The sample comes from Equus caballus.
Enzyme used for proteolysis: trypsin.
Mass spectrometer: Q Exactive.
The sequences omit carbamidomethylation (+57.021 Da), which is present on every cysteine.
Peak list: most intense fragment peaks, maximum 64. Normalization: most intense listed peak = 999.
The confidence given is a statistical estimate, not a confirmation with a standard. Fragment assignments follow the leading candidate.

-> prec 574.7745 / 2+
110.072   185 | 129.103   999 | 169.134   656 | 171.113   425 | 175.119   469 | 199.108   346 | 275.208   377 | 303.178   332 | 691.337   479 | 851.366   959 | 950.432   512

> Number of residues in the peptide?
Its length is 10 residues.

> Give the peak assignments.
{"171.113": "a2", "175.119": "y1", "199.108": "b2", "303.178": "y2", "691.337": "y6", "851.366": "y7", "950.432": "y8"}

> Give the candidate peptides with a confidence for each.
TPVCTSAEQR (0.99)

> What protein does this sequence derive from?
Multimerin-2 (MMRN2, F6SH74), residues 861 to 870.

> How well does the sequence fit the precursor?
Taking 574.7719 as the calculated m/z, the error equals +4.6 ppm.

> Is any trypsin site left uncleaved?
No, none.